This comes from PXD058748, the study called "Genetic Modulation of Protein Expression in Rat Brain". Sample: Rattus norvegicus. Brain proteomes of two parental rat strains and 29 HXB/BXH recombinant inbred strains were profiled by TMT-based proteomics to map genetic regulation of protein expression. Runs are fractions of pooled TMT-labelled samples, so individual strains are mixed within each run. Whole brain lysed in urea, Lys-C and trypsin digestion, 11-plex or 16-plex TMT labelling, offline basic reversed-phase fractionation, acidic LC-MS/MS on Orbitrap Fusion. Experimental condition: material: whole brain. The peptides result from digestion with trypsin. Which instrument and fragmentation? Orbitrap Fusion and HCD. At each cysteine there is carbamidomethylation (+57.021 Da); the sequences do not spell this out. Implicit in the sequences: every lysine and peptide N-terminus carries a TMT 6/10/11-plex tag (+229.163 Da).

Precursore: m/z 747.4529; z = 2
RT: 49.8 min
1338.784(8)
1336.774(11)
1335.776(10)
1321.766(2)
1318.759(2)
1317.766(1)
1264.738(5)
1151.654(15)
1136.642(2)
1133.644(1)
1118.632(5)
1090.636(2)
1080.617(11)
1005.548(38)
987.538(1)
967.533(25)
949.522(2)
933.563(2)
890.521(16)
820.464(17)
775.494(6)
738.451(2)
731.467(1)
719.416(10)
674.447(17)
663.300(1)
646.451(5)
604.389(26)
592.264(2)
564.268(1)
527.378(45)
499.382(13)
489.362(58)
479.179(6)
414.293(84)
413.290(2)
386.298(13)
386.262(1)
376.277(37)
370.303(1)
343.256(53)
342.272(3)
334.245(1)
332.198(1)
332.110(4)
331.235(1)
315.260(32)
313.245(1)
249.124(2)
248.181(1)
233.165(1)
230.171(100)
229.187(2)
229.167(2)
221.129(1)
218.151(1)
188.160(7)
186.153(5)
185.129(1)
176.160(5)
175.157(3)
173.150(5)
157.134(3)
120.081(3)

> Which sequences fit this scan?
LAIFTDDIK - confident, 99%

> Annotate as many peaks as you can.
120.08 immonium F, 157.13 int(AI-28), 185.13 int(AI), 221.13 int(FT-28), 230.17 intact tag, 249.12 int(FT), 315.26 a1, 332.11 int(TDD), 332.20 int(AIF), 343.26 b1, 376.28 y1, 386.30 a2, 414.29 b2, 479.18 int(FTDD), 489.36 y2, 499.38 a3, 527.38 b3, 604.39 y3, 646.45 a4, 674.45 b4, 719.42 y4, 738.45 prec-18^2, 775.49 b5, 820.46 y5, 890.52 b6, 949.52 y6-18, 967.53 y6, 987.54 b7-18, 1005.55 b7, 1080.62 y7, 1090.64 a8, 1118.63 b8, 1133.64 y8-18, 1151.65 y8

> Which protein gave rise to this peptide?
Syntaxin-1B (Stx1b, P61265), residues 173 to 181.